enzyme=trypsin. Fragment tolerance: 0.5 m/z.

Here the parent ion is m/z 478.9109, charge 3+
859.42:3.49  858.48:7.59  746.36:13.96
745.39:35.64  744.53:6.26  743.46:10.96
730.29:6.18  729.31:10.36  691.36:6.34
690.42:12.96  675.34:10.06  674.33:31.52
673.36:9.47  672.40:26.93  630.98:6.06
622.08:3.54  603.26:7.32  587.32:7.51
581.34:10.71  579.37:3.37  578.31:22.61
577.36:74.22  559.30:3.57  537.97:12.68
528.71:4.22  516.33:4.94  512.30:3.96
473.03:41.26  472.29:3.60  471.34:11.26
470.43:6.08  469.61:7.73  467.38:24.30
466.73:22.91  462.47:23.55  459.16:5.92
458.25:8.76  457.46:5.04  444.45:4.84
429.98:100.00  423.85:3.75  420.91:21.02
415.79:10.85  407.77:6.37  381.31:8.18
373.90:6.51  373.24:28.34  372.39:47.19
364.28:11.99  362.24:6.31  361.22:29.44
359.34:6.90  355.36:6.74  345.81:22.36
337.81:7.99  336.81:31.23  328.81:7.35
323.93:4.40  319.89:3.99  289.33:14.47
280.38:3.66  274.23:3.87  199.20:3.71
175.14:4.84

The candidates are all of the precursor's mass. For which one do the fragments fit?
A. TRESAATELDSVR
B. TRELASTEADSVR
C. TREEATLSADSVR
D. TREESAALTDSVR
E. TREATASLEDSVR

D - TREESAALTDSVR.

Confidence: near certain
Fragment assignments: [(175.14, "y1+"), (274.23, "y2+"), (289.33, "y5++"), (336.81, "y6-H2O++"), (345.81, "y6++"), (359.34, "a3+"), (361.22, "y3+"), (362.24, "y3+ isotope"), (364.28, "b7-H2O++"), (372.39, "y7-H2O++"), (381.31, "y7++"), (420.91, "b8-H2O++"), (429.98, "b8++"), (458.25, "y4-H2O+"), (471.34, "b9-H2O++"), (473.03, "prec-H2O+++"), (537.97, "b10++"), (559.30, "y5-H2O+"), (577.36, "y5+"), (578.31, "y5+ isotope"), (581.34, "b11++"), (603.26, "b5+"), (630.98, "b12++"), (672.40, "y6-H2O+"), (673.36, "y6-H2O+ isotope"), (674.33, "b6+"), (675.34, "b6+ isotope"), (690.42, "y6+"), (691.36, "y6+ isotope"), (743.46, "y7-H2O+"), (744.53, "y7-H2O+ isotope"), (745.39, "b7+"), (746.36, "b7+ isotope"), (858.48, "b8+"), (859.42, "b8+ isotope")]